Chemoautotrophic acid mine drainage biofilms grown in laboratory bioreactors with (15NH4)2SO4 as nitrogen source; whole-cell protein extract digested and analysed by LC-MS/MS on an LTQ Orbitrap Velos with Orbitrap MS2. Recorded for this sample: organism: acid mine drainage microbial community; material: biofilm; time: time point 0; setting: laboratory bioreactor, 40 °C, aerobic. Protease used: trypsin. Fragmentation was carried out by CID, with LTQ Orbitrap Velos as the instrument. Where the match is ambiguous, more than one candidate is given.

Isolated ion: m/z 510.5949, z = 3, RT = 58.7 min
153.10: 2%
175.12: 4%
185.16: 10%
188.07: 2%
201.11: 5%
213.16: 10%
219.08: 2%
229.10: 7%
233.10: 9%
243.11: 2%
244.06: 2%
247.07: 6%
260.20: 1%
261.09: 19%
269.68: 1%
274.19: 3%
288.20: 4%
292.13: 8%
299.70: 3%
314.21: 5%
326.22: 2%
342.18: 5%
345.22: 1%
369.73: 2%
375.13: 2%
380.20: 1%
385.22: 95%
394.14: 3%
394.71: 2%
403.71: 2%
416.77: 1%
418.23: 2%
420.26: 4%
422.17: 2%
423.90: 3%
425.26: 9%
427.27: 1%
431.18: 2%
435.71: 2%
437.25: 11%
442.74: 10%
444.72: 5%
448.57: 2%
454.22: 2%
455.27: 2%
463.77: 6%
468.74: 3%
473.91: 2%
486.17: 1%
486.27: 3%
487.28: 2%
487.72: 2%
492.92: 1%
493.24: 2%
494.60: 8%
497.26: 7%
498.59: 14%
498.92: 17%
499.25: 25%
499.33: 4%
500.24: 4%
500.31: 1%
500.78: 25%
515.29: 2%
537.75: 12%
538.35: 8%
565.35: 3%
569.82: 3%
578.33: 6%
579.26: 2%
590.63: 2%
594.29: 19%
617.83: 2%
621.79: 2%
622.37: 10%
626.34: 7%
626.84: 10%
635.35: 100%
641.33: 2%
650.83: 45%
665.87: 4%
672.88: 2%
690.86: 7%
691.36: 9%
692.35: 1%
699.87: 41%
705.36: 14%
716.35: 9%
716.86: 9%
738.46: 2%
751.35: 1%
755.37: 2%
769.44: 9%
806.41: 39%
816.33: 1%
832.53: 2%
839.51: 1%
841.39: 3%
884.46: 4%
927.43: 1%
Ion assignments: 175.12 y1 +R; 288.20 y2 +I; 425.26 y3 +H; 538.35 y4 +L; 269.68 y4++; 326.22 y5++ +L; 738.46 y6 +S; 369.73 y6++; 839.51 y7 +T; 420.26 y7++; 463.77 y8++ +S; 578.33 y10++ +QT; 635.35 y11++ +N; 423.90 y11+++; 699.87 y12++ +E; 261.09 b2 +ME; 375.13 b3 +N; 621.79 b11++; 569.82 y10-NH3++; 626.34 y11-H2O++; 626.84 y11-NH3++; 690.86 y12-H2O++; 691.36 y12-NH3++; 486.17 b4-NH3; 233.10 a2; 314.21 int. SLL
Putative IDs:
1. MENQTSTSLLHIR: near certain
Molecular formula: C63H108N20O22S
Precursor mass error: -2.5 ppm
Matched intensity: 33%
Bond coverage: 11 of 12
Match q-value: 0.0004
Precursor neutral mass: 1528.763 Da
Order not shown by the fragments: Q4-T5